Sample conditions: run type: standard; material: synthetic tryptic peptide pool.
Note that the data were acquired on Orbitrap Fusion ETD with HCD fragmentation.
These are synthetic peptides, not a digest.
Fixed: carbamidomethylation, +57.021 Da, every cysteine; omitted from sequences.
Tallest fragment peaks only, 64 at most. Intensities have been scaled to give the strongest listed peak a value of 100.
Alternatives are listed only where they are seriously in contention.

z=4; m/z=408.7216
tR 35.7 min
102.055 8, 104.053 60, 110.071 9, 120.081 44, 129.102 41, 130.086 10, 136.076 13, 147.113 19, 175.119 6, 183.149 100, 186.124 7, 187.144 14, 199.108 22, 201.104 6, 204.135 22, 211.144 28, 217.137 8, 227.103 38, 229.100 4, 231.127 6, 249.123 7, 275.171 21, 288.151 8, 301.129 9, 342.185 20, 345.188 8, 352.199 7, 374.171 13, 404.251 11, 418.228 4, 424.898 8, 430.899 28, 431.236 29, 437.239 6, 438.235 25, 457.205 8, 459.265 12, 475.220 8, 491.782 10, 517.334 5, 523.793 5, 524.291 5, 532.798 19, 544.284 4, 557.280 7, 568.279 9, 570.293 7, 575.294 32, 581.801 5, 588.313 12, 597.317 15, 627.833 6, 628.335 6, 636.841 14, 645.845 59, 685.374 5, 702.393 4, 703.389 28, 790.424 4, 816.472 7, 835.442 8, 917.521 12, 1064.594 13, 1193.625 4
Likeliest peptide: MPLPEFTIKHYAGK
Chance of being right: 0.99
PTMs: none
Calculated monoisotopic mass: 1630.8541 Da
Precursor neutral mass: 1630.857 Da
Fragment assignments:
102.055 8 = immonium E, 104.053 60 = immonium M, 110.071 9 = immonium H, 120.081 44 = immonium F, 129.102 41 = y1-H2O, 130.086 10 = y1-NH3, 136.076 13 = immonium Y, 147.113 19 = y1, 175.119 6 = none, 183.149 100 = int(PL-CO), 186.124 7 = y2-H2O, 187.144 14 = none, 199.108 22 = int(PE-CO), 201.104 6 = a2, 204.135 22 = y2, 211.144 28 = int(PL), 217.137 8 = none, 227.103 38 = int(PE), 229.100 4 = b2, 231.127 6 = none, 249.123 7 = int(FT), 275.171 21 = y3, 288.151 8 = y5²⁺, 301.129 9 = int(HY), 342.185 20 = b3, 345.188 8 = none, 352.199 7 = y6²⁺, 374.171 13 = int(PEF), 404.251 11 = none, 418.228 4 = none, 424.898 8 = none, 430.899 28 = y11³⁺, 431.236 29 = y11³⁺+i, 437.239 6 = int(PLPE), 438.235 25 = y4, 457.205 8 = none, 459.265 12 = y8²⁺, 475.220 8 = int(PEFT), 491.782 10 = none, 517.334 5 = none, 523.793 5 = y9-H2O²⁺, 524.291 5 = y9-NH3²⁺, 532.798 19 = y9²⁺, 544.284 4 = none, 557.280 7 = none, 568.279 9 = b5, 570.293 7 = none, 575.294 32 = y5, 581.801 5 = none, 588.313 12 = y10-H2O²⁺, 597.317 15 = y10²⁺, 627.833 6 = none, 628.335 6 = none, 636.841 14 = y11-H2O²⁺, 645.845 59 = y11²⁺, 685.374 5 = none, 702.393 4 = y12²⁺, 703.389 28 = y6, 790.424 4 = none, 816.472 7 = y7, 835.442 8 = none, 917.521 12 = y8, 1064.594 13 = y9, 1193.625 4 = y10